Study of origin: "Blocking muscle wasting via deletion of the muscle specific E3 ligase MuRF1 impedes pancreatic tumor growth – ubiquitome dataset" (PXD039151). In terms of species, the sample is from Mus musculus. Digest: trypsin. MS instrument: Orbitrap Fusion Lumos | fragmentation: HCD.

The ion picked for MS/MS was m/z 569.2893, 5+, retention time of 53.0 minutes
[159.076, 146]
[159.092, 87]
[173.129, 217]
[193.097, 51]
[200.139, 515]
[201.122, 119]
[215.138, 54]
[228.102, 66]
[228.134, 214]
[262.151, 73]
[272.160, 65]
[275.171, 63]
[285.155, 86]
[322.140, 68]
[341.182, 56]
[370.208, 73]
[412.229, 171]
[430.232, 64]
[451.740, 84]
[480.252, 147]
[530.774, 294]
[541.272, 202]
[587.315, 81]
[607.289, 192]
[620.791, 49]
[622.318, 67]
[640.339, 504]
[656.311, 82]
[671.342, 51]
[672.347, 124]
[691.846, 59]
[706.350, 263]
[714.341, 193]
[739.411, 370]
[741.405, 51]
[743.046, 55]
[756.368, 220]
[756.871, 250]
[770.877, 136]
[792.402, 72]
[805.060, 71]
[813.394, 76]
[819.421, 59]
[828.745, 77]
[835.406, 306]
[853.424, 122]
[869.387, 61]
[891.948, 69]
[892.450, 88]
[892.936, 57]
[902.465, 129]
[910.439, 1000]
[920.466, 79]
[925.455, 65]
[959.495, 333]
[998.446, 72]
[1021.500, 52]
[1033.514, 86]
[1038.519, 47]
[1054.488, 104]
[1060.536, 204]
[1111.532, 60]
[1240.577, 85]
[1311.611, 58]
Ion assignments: 275.171 is y2 | 412.229 is y3 | 541.272 is y4 | 640.339 is y5 | 739.411 is y6 | 370.208 is y6++ | 902.465 is y7 | 451.740 is y7++ | 959.495 is y8 | 480.252 is y8++ | 1060.536 is y9 | 530.774 is y9++ | 587.315 is y10++ | 1021.500 is y18++ | 743.046 is y20+++ | 805.060 is y21+++ | 828.745 is y22+++ | 159.076 is b2 | 430.232 is b5 | 714.341 is b14++ | 770.877 is b15++ | 835.406 is b16++ | 891.948 is b17++ | 228.102 is b3-H2O | 341.182 is b4-H2O | 173.129 is internal-SL-CO | 201.122 is internal-SL | 215.138 is internal-IT | 228.134 is internal-GGL | 272.160 is internal-ASL | 322.140 is internal-TGY | 159.092 is immonium W | 892.450 is b17++ isotope
Top candidate: SASLAWGKPHYDGGLEITGYVVEHQK
Est. probability: 99%
Modifications: none; Matched intensity: 53%; Bonds covered: 16 of 25; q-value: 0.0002; Organism: Mus musculus; Observed mass: 2841.410 Da